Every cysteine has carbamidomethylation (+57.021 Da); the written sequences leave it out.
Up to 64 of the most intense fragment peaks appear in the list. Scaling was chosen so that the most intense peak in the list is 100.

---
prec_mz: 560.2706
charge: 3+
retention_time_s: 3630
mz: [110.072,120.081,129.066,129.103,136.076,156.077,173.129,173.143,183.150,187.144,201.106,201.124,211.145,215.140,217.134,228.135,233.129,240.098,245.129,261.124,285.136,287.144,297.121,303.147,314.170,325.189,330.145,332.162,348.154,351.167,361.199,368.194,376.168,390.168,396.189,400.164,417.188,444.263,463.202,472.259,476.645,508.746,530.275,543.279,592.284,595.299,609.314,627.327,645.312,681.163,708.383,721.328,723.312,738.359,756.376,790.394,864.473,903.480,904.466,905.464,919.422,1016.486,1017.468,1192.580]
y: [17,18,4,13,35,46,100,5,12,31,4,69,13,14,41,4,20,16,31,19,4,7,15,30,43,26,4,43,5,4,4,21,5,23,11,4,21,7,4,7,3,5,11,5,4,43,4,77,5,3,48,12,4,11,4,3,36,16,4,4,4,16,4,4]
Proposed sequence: SLMPFSPYEPLNFH
Reliability: 0.99
Error: +2.3 ppm
Explained intensity: 69%
Protein's organism: Homo sapiens
Residues whose order the peaks leave open: S1-L2, P4-S6
Assignments: 110.07 -> immonium H; 120.08 -> immonium F; 136.08 -> immonium Y; 156.08 -> y1; 173.13 -> a2; 183.15 -> internal-PL-CO; 201.12 -> b2; 211.15 -> internal-PL; 217.13 -> internal-PF-CO; 228.14 -> internal-LN; 233.13 -> internal-PY-CO; 245.13 -> internal-PF; 261.12 -> internal-PY; 285.14 -> y2-H2O; 303.15 -> y2; 314.17 -> y5(2+); 325.19 -> internal-PLN; 330.15 -> internal-SPY-H2O; 332.16 -> b3; 348.15 -> internal-SPY; 376.17 -> internal-MPF; 390.17 -> internal-PYE; 400.16 -> y3-NH3; 417.19 -> y3; 463.20 -> internal-MPFS; 472.26 -> internal-PLNF; 508.75 -> y8(2+); 530.28 -> y4; 627.33 -> y5; 645.31 -> b6-H2O; 738.36 -> y6-H2O; 756.38 -> y6; 919.42 -> y7; 1016.49 -> y8

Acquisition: The sample was sourced from Homo sapiens. The data were collected using HCD fragmentation.